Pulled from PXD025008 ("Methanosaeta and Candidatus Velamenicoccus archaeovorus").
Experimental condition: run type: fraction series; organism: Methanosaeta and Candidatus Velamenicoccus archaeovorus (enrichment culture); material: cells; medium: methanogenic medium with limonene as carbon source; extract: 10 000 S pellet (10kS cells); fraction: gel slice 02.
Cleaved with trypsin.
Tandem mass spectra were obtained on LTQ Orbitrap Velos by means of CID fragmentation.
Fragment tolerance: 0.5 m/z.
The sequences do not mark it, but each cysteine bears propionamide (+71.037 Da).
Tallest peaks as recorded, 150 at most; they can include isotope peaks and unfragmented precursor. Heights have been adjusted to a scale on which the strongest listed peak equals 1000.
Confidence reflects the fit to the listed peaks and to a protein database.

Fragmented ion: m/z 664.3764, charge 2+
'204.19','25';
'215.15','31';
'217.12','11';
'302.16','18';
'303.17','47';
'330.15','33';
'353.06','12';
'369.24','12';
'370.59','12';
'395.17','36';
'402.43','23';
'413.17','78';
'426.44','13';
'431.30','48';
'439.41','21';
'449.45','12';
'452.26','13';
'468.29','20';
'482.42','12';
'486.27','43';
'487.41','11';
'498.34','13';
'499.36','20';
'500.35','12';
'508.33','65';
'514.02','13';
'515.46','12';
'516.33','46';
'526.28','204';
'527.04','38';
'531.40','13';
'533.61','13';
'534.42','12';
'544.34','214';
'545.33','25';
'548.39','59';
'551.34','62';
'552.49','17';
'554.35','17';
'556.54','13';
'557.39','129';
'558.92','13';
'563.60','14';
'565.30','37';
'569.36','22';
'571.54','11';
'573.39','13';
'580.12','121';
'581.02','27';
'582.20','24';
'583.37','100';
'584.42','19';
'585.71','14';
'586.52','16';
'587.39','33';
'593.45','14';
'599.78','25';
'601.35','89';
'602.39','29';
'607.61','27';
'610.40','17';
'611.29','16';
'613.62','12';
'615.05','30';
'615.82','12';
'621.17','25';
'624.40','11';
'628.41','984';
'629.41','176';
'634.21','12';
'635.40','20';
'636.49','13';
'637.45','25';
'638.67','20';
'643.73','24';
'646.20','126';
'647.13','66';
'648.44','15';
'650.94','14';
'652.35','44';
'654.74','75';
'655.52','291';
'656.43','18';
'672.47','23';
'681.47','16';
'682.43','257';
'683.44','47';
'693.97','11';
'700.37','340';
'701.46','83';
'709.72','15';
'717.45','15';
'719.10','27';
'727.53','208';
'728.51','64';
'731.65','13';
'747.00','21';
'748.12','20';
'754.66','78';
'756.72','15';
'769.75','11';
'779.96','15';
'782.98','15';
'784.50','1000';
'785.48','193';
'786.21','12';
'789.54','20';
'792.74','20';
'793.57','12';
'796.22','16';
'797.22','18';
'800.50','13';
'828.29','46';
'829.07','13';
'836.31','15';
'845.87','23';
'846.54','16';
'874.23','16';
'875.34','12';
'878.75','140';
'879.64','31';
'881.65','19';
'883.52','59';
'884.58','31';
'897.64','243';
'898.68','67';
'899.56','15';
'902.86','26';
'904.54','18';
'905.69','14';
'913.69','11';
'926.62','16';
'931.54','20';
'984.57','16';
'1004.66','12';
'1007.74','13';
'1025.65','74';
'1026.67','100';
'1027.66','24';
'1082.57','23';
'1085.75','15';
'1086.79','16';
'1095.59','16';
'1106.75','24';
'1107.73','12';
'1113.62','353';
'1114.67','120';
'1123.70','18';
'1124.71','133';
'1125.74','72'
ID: TLSELGVPEVVGK - 99%
Mods: none
Formula: C59H102N14O20
Monoisotopic mass: 1326.7395 Da
Mass error: -0.9 ppm
Residues the ladder does not order: T1-L2, P8-E9, G12-K13
Peak annotations: 204.19 is y2, 215.15 is b2, 303.17 is y3, 402.43 is y4, 413.17 is b4-H2O, 431.30 is b4, 516.33 is a5, 526.28 is b5-H2O, 544.34 is b5, 545.33 is b5 iso1, 557.39 is y11++, 583.37 is b6-H2O, 584.42 is b6-H2O iso1, 601.35 is b6, 602.39 is b6 iso1, 628.41 is y6, 629.41 is y6 iso1, 655.52 is p-H2O++, 672.47 is a7, 682.43 is b7-H2O, 683.44 is b7-H2O iso1, 700.37 is b7, 701.46 is b7 iso1, 727.53 is y7, 728.51 is y7 iso1, 784.50 is y8, 785.48 is y8 iso1, 897.64 is y9, 898.68 is y9 iso1, 1025.65 is b10, 1026.67 is y10, 1027.66 is y10 iso1, 1113.62 is y11, 1114.67 is y11 iso1, 1124.71 is b11, 1125.74 is b11 iso1